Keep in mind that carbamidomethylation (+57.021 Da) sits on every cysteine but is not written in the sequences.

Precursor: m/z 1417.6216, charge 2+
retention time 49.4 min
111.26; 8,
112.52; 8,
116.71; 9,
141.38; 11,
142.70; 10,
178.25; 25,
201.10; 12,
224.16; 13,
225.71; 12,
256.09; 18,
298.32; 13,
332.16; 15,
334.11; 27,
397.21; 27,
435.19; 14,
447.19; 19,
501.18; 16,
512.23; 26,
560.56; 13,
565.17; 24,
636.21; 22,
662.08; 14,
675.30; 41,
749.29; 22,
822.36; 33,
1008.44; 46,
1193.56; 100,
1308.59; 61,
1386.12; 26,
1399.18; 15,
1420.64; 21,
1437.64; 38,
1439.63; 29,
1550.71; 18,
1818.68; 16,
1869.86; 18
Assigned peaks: 397.21 y3, 512.23 y4, 675.30 y5, 822.36 y6, 1008.44 y7, 1193.56 y9, 1308.59 y10, 1437.64 y11, 1550.71 y12, 1869.86 y15, 332.16 b3, 447.19 b4, 749.29 b7, 334.11 int AM(ox)D, 435.19 int ASEF
Interpretation: IAM(ox)DCAASEFATLEN(deam)GKWFYDYSK (very strong, 99%)
Mods: oxidation on M3 and deamidation on N15
Intensity explained: 60%
Taxon: Prevotella intermedia
Order not fixed by the main ion series: I1-M3, C5-A7, S8-E9, F10-T12, G16-K17, Y22-K24

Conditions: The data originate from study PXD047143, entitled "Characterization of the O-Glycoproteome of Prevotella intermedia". Biological source: Prevotella intermedia ATCC 25611 = DSM 20706. Cleaved with trypsin. MS used: Orbitrap Fusion Lumos.